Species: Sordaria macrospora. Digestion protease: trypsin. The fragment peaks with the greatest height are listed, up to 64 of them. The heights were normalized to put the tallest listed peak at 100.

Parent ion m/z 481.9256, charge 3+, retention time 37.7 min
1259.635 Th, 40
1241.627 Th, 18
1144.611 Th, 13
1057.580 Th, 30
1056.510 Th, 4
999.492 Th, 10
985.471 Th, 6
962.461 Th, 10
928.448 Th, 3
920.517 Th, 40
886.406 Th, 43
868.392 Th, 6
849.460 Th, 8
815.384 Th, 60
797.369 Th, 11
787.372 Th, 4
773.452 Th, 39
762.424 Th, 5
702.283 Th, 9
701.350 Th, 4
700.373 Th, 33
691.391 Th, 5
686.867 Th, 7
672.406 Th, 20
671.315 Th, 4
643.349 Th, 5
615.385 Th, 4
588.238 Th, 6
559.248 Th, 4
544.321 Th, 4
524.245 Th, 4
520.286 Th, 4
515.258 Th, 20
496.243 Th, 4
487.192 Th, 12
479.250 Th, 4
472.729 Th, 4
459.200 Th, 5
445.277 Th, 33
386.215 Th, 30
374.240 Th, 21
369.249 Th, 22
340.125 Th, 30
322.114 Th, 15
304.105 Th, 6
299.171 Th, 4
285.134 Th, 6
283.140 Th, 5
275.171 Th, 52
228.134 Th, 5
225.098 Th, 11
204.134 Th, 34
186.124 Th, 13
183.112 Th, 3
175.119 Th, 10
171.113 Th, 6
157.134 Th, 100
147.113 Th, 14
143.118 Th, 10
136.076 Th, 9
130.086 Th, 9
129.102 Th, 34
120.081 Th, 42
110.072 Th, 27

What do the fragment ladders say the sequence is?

Neutral precursor mass: 1442.755 Da, from m/z 481.9256 at charge 3+.

Reading the y ions from the C-terminus, with water plus a proton (19.018) as the start:
y1 147.113: +128.095 = K
y2 204.134: +57.021 = G
y3 275.171: +71.037 = A
y4 374.240: +99.069 = V
y5 445.277: +71.037 = A
y7 615.385: +170.108 = a mass that would fit A + V, or G + L/I
y8 672.406: +57.021 = G
y9 773.452: +101.046 = T
y10 920.517: +147.065 = F
y11 1057.580: +137.063 = H
y12 1144.611: +87.031 = S
y13 1259.635: +115.024 = D
From the final y ion to the whole peptide (MH+): 184.13 = a mass that would fit A + L/I

In the b series, reading runs from the N-terminus and begins at a proton (1.007):
b? 524.245: +523.238 = a gap, left open
b? 671.315: +147.070 = F
b? 886.406: +215.091 = a mass that would fit N + T, or Q + S
b? 999.492: +113.086 = L/I

Joining the ladders at b 886.406 and y 615.385: 57.02 = G

What the steps support is {184.13}DSHFTGGLAVAGK; they leave the rest open. L = Leu or Ile.

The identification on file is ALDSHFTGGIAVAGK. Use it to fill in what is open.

184.13 Da is AL, whose residues add up to 184.121.
The peptide's calculated mass is 1442.752 Da.

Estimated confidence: 99%
Fragment assignments:
110.072,Imm-H
120.081,Imm-F
129.102,y1-H2O
130.086,y1-NH3
143.118,int. GI-CO
147.113,y1
157.134,a2
171.113,int. GI
186.124,y2-H2O
204.134,y2
225.098,int. SH
228.134,int. GGI
275.171,y3
285.134,int. HF
299.171,int. GGIA
322.114,int. DSH-H2O
340.125,int. DSH
374.240,y4
445.277,y5
487.192,int. DSHF
520.286,y11-H2O++
524.245,b5
615.385,y7
671.315,b6
672.406,y8
686.867,y14++
773.452,y9
868.392,b9-H2O
886.406,b9
920.517,y10
999.492,b10
1057.580,y11
1144.611,y12
1241.627,y13-H2O
1259.635,y13